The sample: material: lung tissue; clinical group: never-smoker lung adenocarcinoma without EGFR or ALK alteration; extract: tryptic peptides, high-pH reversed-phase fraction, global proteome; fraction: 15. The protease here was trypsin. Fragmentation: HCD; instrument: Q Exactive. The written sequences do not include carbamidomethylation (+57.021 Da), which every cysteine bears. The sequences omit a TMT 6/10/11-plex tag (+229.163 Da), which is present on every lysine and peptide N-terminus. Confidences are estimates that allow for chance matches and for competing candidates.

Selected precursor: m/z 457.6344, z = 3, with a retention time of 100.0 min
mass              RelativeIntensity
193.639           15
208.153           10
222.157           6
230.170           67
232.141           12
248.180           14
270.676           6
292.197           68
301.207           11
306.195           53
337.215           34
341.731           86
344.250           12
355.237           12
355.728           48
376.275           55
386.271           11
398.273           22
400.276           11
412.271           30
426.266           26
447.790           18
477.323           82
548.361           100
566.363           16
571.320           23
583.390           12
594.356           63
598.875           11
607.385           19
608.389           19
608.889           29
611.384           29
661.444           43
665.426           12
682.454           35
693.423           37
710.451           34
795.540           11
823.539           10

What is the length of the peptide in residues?
The peptide has 9 residues.

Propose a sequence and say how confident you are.
RGPAVLATK
How sure: 0.99

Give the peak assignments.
{"193.639": "b1 2+", "230.170": "cleaved tag", "270.676": "b3 2+", "306.195": "b4 2+", "355.237": "int. AVLA", "355.728": "b5 2+", "376.275": "y1", "386.271": "b1", "412.271": "b6 2+", "426.266": "b2-NH3", "447.790": "b7 2+", "477.323": "y2", "548.361": "y3", "583.390": "a4", "594.356": "b4-NH3", "611.384": "b4", "661.444": "y4", "682.454": "a5", "693.423": "b5-NH3", "710.451": "b5", "795.540": "a6", "823.539": "b6"}

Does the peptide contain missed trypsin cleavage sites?
After R1; 1 in total.

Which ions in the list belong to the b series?
b1, b3, b4, b5, b6 and b7.